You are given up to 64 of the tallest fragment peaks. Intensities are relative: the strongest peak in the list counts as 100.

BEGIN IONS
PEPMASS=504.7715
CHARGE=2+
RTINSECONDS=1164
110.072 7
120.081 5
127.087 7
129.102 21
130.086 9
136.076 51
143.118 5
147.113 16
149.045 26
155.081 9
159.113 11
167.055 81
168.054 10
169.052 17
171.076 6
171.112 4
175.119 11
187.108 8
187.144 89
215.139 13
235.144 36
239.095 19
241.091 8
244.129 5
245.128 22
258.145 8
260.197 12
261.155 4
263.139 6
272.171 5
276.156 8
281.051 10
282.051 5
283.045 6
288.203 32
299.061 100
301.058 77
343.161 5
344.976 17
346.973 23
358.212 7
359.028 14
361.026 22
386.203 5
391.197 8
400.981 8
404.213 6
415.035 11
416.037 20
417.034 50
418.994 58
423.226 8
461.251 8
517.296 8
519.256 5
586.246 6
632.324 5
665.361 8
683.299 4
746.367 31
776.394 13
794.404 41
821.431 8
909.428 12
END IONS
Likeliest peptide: TLEK[+114.0429]FEK, probability 0.50; else TIEK[+114.0429]FEK, probability 0.50
Measured neutral mass: 1007.528 Da
What each peak is (first sequence):
a2 187.144
y5 794.404
y1-H2O 129.102
y1 147.113
y5-H2O 776.394
b2 215.139
y1-NH3 130.086
y2 276.156
y3 423.226
y2-H2O 258.145
y4 665.361
immonium F 120.081
Further peaks fit a co-eluting peptide: VYNDIQEK (2+), giving b2 263.139, y3 404.213, y4 517.296, y5 632.324, y6 746.367, y7 909.428

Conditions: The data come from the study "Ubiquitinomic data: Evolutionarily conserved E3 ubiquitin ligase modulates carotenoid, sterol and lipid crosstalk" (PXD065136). The sample was prepared from Phaffia rhodozyma. The study asks how the E3 ubiquitin ligase PTR1 regulates carotenoid, sterol and lipid metabolism in the astaxanthin-producing yeast Xanthophyllomyces dendrorhous. Ubiquitinated peptides from wild-type strain CBS 6938 cells were compared with those from a PTR1-disrupted mutant. Sample conditions: strain: CBS 6938; material: cells; time: 12 h culture; extract: K-ε-GG ubiquitin remnant peptide enrichment. The sample was digested using trypsin. Run on Q Exactive HF-X, fragmented with HCD.